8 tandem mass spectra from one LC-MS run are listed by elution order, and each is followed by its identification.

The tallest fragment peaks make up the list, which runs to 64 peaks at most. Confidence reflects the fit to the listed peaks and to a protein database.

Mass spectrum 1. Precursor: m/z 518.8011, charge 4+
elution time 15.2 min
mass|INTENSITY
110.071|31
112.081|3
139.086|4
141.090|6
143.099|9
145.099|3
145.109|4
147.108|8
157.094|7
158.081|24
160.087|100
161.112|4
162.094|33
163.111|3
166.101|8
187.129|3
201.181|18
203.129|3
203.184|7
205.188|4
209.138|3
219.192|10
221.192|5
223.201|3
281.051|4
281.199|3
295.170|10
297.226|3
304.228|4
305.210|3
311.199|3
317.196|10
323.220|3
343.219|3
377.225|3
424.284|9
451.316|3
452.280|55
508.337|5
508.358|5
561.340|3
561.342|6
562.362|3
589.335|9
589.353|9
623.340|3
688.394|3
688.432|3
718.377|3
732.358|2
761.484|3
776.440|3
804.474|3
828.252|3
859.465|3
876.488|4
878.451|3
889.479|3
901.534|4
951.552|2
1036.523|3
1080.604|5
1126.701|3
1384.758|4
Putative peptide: [+304.2054]-FHVEEEGK[+304.2054]GK[+304.2054]
P(correct): 99%
Chemical formula: C72[13C]21H150N23[15N]3O26
Share of listed intensity explained: 26%
Neutral mass: 2071.175 Da
Explained peaks: 452.280 = b1; 110.071 = immonium H; 295.170 = b2^2; 424.284 = a1; 589.335 = b2; 561.342 = a2; 508.337 = y2; 305.210 = cleaved tag; 451.316 = y1; 1126.701 = y5

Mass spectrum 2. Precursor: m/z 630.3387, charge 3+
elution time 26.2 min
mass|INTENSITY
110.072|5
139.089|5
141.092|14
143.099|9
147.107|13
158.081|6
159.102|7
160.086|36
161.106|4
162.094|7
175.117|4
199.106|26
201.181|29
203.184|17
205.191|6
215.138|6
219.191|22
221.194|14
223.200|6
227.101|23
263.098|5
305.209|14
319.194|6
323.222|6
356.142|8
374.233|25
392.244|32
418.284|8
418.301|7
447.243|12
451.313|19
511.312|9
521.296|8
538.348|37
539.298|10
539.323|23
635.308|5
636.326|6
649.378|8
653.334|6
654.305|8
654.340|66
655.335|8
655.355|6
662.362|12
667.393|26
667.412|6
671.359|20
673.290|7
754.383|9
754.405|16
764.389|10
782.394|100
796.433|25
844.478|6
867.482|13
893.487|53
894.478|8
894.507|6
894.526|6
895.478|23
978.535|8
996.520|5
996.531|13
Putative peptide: [+304.2054]-SFDQLTPEESK[+304.2054]
P(correct): 99%
Chemical formula: C69[13C]14H133N19[15N]2O28
Share of listed intensity explained: 60%
Organism: Mus musculus
Neutral mass: 1887.994 Da
Explained peaks: 782.394 = b4; 654.340 = b3; 893.487 = y5; 538.348 = y2; 392.244 = b1; 199.106 = int(TP); 667.393 = y3; 796.433 = y4; 227.101 = int(PE); 895.478 = b5; 539.323 = b2; 451.313 = y1; 754.405 = a4; 305.209 = cleaved tag; 867.482 = a5; 996.531 = b6; 447.243 = y5^2; 764.389 = b4-18; 511.312 = a2; 356.142 = int(PEE); 649.378 = y3-18; 978.535 = b6-18; 521.296 = b2-18; 636.326 = b3-18; 215.138 = int(LT)

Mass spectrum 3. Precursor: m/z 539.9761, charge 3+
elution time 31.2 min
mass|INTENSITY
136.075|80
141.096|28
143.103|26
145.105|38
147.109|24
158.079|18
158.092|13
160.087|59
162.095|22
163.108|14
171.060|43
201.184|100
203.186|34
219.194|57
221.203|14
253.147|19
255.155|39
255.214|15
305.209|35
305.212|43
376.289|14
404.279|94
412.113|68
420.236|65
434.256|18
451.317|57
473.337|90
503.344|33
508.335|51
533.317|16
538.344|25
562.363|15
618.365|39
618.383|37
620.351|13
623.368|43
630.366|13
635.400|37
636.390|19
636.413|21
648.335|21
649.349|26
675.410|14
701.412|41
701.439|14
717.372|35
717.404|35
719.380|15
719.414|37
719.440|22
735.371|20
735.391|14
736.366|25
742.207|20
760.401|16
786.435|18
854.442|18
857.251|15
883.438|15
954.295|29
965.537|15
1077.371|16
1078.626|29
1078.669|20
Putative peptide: [+304.2054]-VVDTLYDGK[+304.2054]
P(correct): 99%
Chemical formula: C59[13C]14H120N16[15N]2O22
Share of listed intensity explained: 27%
Organism: Mus musculus
Neutral mass: 1616.906 Da
Explained peaks: 404.279 = b1; 136.075 = immonium Y; 451.317 = y1; 508.335 = y2; 623.368 = y3; 305.212 = cleaved tag; 701.412 = b4-18; 719.414 = b4; 618.383 = b3; 503.344 = b2; 786.435 = y4; 376.289 = a1

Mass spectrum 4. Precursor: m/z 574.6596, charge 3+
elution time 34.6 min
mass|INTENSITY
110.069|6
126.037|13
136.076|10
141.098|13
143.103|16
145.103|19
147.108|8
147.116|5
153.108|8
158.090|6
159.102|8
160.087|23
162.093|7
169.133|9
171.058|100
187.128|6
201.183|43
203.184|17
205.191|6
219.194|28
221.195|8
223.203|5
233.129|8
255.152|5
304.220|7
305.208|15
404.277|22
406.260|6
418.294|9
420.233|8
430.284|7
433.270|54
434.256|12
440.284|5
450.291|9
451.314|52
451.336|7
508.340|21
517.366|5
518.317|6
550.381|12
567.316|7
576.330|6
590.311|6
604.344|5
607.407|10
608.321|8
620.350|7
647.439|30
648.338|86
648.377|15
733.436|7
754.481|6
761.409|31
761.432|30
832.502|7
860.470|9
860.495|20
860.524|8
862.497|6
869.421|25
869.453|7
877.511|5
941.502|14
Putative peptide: [+304.2054]-DSTFNVFVGK[+304.2054]
P(correct): 90%
Chemical formula: C65[13C]14H124N18[15N]2O22
Share of listed intensity explained: 14%
Organism: Mus musculus
Neutral mass: 1720.957 Da
Explained peaks: 451.314 = y1; 869.421 = b5; 508.340 = y2; 607.407 = y3; 608.321 = b3; 420.233 = b1; 590.311 = b3-18; 754.481 = y4

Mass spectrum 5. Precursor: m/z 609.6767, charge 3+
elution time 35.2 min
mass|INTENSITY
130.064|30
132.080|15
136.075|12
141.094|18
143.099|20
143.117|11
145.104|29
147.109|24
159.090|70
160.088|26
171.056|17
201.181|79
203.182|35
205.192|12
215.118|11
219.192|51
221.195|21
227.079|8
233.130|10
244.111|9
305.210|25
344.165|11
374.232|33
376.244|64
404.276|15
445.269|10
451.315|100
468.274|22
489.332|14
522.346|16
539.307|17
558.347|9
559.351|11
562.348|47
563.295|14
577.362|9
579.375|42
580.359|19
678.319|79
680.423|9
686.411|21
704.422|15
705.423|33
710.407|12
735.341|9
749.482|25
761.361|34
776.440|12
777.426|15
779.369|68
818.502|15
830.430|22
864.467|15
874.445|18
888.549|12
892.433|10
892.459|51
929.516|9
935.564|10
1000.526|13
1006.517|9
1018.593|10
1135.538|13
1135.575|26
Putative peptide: [+304.2054]-YAFSGVAFTGAK[+304.2054]
P(correct): 95%
Chemical formula: C72[13C]14H131N19[15N]2O22
Share of listed intensity explained: 22%
Organism: Mus musculus
Neutral mass: 1826.008 Da
Explained peaks: 451.315 = y1; 562.348 = y3-17; 579.375 = y3; 305.210 = cleaved tag; 830.430 = b5; 468.274 = b1; 539.307 = b2; 522.346 = y2; 1000.526 = b7; 136.075 = immonium Y; 929.516 = b6; 680.423 = y4

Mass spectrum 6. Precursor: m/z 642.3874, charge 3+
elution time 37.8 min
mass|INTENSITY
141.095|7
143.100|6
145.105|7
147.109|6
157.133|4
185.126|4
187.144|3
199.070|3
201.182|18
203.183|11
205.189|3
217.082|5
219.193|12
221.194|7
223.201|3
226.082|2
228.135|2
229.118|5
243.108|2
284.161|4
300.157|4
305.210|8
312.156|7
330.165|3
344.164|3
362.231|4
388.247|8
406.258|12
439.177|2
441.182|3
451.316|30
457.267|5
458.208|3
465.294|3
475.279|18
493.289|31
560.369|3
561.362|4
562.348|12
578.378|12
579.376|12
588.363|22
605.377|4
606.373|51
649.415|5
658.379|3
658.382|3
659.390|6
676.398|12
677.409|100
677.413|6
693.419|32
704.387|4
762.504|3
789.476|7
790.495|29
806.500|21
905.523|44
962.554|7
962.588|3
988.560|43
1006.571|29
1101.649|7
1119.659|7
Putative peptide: [+304.2054]-TSIAIDTIINQK[+304.2054]
P(correct): 99%
Chemical formula: C71[13C]14H149N21[15N]2O26
Share of listed intensity explained: 67%
Organism: Mus musculus
Neutral mass: 1924.140 Da
Explained peaks: 606.373 = b3; 905.523 = b6; 988.560 = b7-18; 693.419 = y3; 493.289 = b2; 451.316 = y1; 1006.571 = b7; 790.495 = b5; 588.363 = b3-18; 806.500 = y4; 475.279 = b2-18; 676.398 = y3-17; 579.376 = y2; 562.348 = y2-17; 406.258 = b1; 578.378 = a3; 305.210 = cleaved tag; 312.156 = int(IDT-18); 1101.649 = b8-18; 1119.659 = b8; 789.476 = y4-17; 677.413 = b4; 229.118 = int(ID); 649.415 = a4; 217.082 = int(DT); 561.362 = y2-18; 185.126 = int(IA); 157.133 = int(IA-28); 300.157 = int(AID); 330.165 = int(IDT); 199.070 = int(DT-18); 465.294 = a2; 762.504 = a5; 243.108 = int(NQ); 228.135 = int(IN)

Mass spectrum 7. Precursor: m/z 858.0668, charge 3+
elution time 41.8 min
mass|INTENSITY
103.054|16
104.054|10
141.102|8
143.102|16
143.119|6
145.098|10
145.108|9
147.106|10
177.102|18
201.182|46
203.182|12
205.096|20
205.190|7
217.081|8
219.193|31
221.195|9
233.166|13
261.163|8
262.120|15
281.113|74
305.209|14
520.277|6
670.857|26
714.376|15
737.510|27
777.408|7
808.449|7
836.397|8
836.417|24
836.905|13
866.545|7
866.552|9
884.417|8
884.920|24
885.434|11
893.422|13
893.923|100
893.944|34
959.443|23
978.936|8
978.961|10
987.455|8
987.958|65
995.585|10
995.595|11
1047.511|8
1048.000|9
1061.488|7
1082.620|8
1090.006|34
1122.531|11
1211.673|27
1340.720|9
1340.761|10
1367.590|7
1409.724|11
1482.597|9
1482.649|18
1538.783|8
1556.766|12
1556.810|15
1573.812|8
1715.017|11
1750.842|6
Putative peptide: [+304.2054]-K[+304.2054]EESEESEDDMGFGLFD
P(correct): 99%
Chemical formula: C96[13C]14H166N24[15N]2O42S
Share of listed intensity explained: 56%
Organism: Mus musculus
Neutral mass: 2571.179 Da
Explained peaks: 893.923 = b10^2; 281.113 = y2; 987.958 = b12^2; 1090.006 = b14^2; 1211.673 = b5; 737.510 = b1; 670.857 = b6^2; 836.417 = b9^2; 884.920 = b10-18^2; 959.443 = b11^2; 205.096 = int(GF); 177.102 = int(GF-28); 1556.810 = b8; 714.376 = b7^2; 262.120 = int(GFG); 995.595 = b3; 1409.724 = b7-18; 978.961 = b12-18^2; 104.054 = immonium M; 1340.720 = b6; 866.552 = b2; 1082.620 = b4; 1538.783 = b8-18; 217.081 = int(ES); 1061.488 = b13^2

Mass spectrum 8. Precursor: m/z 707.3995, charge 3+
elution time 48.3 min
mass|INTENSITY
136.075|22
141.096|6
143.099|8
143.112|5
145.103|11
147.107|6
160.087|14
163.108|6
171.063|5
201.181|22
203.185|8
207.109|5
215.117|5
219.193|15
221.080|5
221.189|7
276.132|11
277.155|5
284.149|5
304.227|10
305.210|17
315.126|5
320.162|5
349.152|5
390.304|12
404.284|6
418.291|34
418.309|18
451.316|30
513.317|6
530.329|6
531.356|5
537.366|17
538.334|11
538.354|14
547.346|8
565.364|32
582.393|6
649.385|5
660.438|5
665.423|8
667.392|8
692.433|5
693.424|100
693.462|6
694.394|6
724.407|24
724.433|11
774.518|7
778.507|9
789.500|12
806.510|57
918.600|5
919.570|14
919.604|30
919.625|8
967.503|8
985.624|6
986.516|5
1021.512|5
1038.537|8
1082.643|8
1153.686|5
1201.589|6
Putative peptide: [+304.2054]-IFQILYANEGESK[+304.2054]
P(correct): 99%
Chemical formula: C83[13C]14H154N22[15N]2O28
Share of listed intensity explained: 62%
Organism: Mus musculus
Neutral mass: 2119.177 Da
Explained peaks: 693.424 = b3; 806.510 = b4; 418.291 = b1; 565.364 = b2; 919.604 = b5; 451.316 = y1; 724.407 = y4; 136.075 = immonium Y; 305.210 = cleaved tag; 537.366 = a2; 538.354 = y2; 390.304 = a1; 276.132 = int(FQ); 778.507 = a4; 547.346 = b2-18; 1082.643 = b6; 1038.537 = y7; 665.423 = a3; 667.392 = y3; 967.503 = y6; 1201.589 = y8; 349.152 = int(YAN); 649.385 = y3-18; 1153.686 = b7; 277.155 = int(LY); 1021.512 = y7-17

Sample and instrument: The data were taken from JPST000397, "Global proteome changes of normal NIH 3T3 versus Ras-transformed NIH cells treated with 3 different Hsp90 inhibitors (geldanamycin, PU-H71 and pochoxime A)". The specimen is from Mus musculus. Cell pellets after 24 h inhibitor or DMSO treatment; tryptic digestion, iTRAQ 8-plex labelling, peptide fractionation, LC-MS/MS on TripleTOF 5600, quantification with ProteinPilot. Sample details: material: cultured fibroblast cells; time: 24 h treatment; medium: DMEM with 10% fetal bovine serum; mixed in run: normal NIH-3T3 and Ras-transformed NIH-3T3 cells treated with vehicle (DMSO), geldanamycin, PU-H71 or pochoxime A. Digestion was done with trypsin. The spectra were recorded on TripleTOF 5600.